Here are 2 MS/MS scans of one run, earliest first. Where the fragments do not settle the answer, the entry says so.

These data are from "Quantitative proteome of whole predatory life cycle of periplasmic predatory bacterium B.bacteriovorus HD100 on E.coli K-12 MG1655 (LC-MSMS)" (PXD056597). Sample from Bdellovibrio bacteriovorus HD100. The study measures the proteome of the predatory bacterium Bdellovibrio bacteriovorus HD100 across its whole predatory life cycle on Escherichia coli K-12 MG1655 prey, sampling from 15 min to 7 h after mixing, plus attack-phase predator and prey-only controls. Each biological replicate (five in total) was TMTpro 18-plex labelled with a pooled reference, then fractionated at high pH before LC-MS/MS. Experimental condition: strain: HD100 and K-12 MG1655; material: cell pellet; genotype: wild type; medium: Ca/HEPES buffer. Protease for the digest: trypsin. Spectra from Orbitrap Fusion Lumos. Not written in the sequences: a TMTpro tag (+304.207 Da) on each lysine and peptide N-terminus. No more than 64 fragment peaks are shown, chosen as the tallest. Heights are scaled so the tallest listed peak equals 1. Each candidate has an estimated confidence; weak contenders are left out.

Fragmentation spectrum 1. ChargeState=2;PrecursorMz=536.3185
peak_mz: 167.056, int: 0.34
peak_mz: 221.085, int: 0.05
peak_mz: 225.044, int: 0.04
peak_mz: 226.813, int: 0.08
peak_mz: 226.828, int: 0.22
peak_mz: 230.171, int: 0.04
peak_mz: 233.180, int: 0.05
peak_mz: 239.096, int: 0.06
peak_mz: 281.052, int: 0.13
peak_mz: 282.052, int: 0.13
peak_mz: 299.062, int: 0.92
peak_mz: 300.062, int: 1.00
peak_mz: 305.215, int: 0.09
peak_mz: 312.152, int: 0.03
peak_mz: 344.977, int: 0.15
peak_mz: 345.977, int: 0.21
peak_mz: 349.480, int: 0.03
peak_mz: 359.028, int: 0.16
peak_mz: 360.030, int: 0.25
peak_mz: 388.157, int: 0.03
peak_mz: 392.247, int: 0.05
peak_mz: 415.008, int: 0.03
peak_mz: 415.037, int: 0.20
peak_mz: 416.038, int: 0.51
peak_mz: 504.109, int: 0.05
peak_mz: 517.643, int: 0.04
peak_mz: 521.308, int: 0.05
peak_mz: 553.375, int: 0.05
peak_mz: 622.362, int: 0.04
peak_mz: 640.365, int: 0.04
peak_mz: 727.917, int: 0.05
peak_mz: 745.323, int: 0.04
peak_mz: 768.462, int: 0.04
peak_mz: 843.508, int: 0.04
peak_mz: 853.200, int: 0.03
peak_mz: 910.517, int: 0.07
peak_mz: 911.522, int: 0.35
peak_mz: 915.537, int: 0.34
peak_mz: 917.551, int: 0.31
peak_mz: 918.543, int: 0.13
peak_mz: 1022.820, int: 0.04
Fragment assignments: nothing assigned
Peptide call: none found

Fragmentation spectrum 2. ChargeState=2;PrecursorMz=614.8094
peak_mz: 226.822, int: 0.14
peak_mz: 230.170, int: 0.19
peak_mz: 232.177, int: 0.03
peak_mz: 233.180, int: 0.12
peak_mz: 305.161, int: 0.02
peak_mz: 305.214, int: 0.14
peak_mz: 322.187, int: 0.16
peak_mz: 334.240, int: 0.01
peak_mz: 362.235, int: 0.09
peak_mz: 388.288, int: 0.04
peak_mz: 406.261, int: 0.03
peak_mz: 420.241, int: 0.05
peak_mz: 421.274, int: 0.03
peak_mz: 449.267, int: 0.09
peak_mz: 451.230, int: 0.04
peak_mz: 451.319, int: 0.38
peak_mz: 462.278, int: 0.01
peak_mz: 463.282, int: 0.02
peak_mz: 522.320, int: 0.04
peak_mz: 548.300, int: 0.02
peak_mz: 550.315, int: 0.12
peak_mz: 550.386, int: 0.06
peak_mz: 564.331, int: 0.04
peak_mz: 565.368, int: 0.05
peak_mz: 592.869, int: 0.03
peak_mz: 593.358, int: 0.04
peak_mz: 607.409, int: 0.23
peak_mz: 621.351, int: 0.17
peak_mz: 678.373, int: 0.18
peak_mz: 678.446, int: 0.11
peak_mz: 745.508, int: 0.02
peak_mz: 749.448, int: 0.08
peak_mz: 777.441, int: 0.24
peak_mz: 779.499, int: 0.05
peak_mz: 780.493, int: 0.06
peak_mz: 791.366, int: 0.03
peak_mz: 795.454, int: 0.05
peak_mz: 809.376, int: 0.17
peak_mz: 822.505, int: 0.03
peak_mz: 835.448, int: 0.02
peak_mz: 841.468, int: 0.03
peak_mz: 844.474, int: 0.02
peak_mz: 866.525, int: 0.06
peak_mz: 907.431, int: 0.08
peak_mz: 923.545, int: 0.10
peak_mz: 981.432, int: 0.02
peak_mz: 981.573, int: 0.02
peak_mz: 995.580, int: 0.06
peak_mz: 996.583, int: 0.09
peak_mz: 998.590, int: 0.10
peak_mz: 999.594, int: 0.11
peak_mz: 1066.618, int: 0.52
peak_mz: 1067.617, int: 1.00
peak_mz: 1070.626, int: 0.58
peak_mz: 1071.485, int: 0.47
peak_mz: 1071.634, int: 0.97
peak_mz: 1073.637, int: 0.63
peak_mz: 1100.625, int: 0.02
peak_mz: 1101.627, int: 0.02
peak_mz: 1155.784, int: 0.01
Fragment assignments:
m/z 322.187: y2 +FR
m/z 451.230: y3 +E
m/z 809.376: y6 +QTE
m/z 420.241: b1 +D
m/z 548.300: b2 +Q
m/z 907.431: b5 +TEE
m/z 305.161: y2-NH3
m/z 791.366: y6-H2O
m/z 621.351: a3
m/z 305.214: intact tag
Peptide call: DQTEEFR
Certainty: very low, 30%